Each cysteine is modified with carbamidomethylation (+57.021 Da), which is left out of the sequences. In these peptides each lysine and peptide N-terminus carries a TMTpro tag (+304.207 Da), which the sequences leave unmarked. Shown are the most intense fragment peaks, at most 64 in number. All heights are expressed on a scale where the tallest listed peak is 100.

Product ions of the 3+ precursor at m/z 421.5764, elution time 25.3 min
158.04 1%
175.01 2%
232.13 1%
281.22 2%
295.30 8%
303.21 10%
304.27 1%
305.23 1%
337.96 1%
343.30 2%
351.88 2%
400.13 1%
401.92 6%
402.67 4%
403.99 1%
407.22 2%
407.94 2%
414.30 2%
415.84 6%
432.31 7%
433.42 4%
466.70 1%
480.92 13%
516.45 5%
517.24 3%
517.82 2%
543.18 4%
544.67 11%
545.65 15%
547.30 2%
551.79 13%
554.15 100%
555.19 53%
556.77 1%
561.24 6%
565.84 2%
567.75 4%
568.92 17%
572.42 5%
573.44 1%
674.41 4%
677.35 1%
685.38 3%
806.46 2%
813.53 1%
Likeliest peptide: QRLEEAGR (98%)
Chemical formula: C46[13C]7H92N16[15N]2O17; Calculated monoisotopic mass: 1261.7063 Da; Precursor mass error: +0.8 ppm; Intensity explained: 21%; Source protein: ADP-ribosylhydrolase ARH1 (Adprh, P54923); Position in protein: 340-347; Protein's organism: Mus musculus; Measured neutral mass: 1261.707 Da; Residues the ladder does not order: Q1-R2
Matched peaks: y(1) at 175.01; y(3) at 303.21; y(4) at 432.31; y(5) at 561.24; b(2)++ at 295.30; b(5)++ at 480.92; b(6)++ at 516.45; b(7)++ at 544.67; b(2)-NH3 at 572.42; b(3)-NH3 at 685.38; b(2)-NH3 13C at 573.44

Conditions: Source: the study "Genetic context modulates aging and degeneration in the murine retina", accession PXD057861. Sample origin: Mus musculus. Sample details: material: retina; mixed conditions: nine mouse strains at 4, 12 and 18 months, both sexes, plus pooled carrier channel. Enzyme used for proteolysis: trypsin. Peptides were fragmented with CID and the spectra were recorded on Orbitrap Eclipse. Fragment masses are of low resolution, good to about 0.5 m/z.